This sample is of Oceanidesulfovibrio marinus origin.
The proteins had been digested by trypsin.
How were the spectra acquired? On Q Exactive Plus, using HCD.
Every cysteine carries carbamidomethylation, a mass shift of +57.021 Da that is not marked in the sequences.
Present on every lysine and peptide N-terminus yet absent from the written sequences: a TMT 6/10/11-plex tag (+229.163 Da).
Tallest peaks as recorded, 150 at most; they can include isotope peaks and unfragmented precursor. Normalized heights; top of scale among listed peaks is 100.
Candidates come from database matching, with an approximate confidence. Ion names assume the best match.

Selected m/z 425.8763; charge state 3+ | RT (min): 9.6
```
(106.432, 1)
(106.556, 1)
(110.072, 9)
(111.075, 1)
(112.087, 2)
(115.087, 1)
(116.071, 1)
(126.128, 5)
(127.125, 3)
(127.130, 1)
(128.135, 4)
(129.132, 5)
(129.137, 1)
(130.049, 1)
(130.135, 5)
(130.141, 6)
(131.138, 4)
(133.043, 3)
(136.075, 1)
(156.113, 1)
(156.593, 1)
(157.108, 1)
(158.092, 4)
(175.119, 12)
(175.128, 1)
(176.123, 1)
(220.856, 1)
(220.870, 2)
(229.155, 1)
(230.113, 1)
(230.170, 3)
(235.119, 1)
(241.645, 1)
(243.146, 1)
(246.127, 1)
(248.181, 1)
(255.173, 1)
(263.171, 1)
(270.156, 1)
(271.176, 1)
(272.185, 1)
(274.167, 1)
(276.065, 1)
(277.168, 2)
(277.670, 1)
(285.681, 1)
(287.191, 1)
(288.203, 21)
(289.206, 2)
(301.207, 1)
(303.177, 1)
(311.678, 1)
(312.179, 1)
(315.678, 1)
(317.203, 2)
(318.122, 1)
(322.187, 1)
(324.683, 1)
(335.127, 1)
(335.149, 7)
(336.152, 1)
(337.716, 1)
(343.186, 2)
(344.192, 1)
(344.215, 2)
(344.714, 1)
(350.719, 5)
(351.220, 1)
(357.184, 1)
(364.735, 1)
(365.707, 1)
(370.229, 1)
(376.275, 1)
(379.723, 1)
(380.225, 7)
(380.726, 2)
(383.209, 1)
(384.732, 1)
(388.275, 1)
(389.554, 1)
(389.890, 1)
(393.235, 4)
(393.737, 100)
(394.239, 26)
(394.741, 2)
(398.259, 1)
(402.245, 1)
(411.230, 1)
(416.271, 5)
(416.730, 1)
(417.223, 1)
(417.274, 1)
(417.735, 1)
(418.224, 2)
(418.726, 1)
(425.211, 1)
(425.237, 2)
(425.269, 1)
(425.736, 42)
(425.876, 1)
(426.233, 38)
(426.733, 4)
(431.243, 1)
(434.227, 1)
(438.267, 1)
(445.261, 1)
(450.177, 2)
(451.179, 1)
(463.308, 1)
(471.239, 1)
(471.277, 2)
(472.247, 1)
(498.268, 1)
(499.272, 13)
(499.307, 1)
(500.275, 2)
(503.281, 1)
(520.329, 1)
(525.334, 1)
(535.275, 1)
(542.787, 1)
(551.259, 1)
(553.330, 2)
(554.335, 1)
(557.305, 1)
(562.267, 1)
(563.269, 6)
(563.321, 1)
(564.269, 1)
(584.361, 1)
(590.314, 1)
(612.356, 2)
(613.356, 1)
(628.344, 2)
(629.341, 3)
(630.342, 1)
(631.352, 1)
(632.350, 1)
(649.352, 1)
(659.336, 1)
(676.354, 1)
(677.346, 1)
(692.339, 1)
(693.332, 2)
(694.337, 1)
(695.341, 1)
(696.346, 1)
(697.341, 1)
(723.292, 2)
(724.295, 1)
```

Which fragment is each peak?
175.119 y1; 335.149 y2; 450.177 y3; 723.292 y5; 317.203 b1; 416.271 b2; 553.330 b3; 277.168 b3^2; 357.184 b4^2; 471.239 b6^2; 551.259 b7^2; 157.108 y1-H2O; 158.092 y1-NH3; 318.122 y2-NH3; 398.259 b2-H2O; 388.275 a2; 525.334 a3; 425.876 prec^3; 110.072 H immonium; 112.087 R-NH3 immonium; 133.043 C(cam) immonium; 230.170 cleaved tag; 126.128 tag reporter; 127.125 tag reporter; 127.130 tag reporter; 128.135 tag reporter; 129.132 tag reporter; 129.137 tag reporter; 130.135 tag reporter; 130.141 tag reporter; 131.138 tag reporter; 111.075 H immonium+i; 176.123 y1+i; 277.670 b3^2+i; 336.152 y2+i; 417.274 b2+i; 451.179 y3+i; 554.335 b3+i; 724.295 y5+i

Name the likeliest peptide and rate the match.
- SVHCIDCR (confidence 99%)

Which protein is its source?
Methyltransferase domain-containing protein (E8L03_13070, A0ABX6NGP2), residues 175 to 182; it is shared, with other genes numbering 1.